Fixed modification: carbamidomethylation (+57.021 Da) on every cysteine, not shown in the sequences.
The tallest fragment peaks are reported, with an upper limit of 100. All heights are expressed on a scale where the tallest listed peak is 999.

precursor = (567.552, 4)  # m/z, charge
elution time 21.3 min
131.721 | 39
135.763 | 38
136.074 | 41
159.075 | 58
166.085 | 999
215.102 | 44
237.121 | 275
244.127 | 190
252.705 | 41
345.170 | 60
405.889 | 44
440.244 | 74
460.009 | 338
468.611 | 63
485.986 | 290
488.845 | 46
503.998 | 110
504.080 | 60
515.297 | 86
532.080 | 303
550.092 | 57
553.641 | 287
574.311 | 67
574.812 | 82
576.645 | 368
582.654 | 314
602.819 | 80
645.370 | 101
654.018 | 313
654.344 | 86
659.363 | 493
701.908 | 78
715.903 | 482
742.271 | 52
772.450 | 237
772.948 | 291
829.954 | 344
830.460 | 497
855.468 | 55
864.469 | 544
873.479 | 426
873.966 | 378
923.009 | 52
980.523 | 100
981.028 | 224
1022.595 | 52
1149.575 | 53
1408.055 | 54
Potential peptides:
#1 RLEKEVGTPHGIILDSVDAAF (99%)
Explained intensity: 67% | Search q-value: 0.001 | Peptide ends: one end was not made by the enzyme | Order not fixed by the main ion series: R1-H10
Peak annotations: 159.075 internal-GT, 166.085 y1, 215.102 internal-VD, 237.121 y2, 515.297 b14³⁺, 553.641 b15³⁺, 574.311 b10²⁺, 574.812 b10²⁺ isotope, 582.654 b16³⁺, 602.819 b11²⁺, 654.018 b18³⁺, 659.363 b12²⁺, 715.903 b13²⁺, 772.450 b14²⁺, 772.948 b14²⁺ isotope, 829.954 b15²⁺, 830.460 b15²⁺ isotope, 864.469 b16-H2O²⁺, 873.479 b16²⁺, 923.009 b17²⁺, 980.523 b18²⁺, 981.028 b18²⁺ isotope

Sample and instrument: The proteins underwent chymotrypsin digestion. The peptide ions were fragmented by HCD; the mass spectrometer was Q Exactive.